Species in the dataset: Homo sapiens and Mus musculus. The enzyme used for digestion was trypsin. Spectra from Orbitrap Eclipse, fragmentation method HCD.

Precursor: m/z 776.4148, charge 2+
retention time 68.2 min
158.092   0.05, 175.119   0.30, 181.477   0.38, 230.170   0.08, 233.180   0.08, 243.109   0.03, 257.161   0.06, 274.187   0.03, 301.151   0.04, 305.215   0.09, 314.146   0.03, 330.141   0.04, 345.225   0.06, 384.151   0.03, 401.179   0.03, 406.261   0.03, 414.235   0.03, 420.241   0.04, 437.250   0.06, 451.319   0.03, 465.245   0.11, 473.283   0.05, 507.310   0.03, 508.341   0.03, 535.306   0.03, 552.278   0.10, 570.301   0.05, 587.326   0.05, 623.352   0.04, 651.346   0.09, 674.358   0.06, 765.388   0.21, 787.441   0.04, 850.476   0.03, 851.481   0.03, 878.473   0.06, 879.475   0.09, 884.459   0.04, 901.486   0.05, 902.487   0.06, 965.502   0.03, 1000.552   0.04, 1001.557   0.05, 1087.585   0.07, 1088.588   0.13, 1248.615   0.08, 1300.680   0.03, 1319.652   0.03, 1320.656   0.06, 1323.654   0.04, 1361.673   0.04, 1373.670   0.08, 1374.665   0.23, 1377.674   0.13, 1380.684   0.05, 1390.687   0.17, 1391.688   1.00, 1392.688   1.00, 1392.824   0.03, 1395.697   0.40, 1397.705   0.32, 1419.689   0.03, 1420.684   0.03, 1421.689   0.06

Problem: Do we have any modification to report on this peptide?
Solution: Yes. Reportable: a TMTpro tag on the N-terminus and carbamidomethylation on C1.

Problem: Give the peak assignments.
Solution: 175.12 is y1, 274.19 is y2, 345.23 is y3, 473.28 is y4, 587.33 is y5, 674.36 is y6, 787.44 is y7, 901.49 is y8, 1000.55 is y9, 1087.59 is y10, 465.25 is b1, 552.28 is b2, 651.35 is b3, 765.39 is b4, 878.47 is b5, 965.50 is b6, 158.09 is y1-17, 257.16 is y2-17, 570.30 is y5-17, 884.46 is y8-17, 437.25 is a1, 623.35 is a3, 850.48 is a5, 301.15 is int(SVN), 314.15 is int(NQA), 330.14 is int(SNQ), 401.18 is int(SNQA), 414.24 is int(SVNI), 305.22 is cleaved tag, 902.49 is y8 iso1, 1001.56 is y9 iso1

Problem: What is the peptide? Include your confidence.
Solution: (+304.21)-C(+57.02)SVNISNQAVR (near certain)

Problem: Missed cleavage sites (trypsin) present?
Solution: Missed sites: 0.

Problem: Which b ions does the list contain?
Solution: b1, b2, b3, b4, b5 and b6.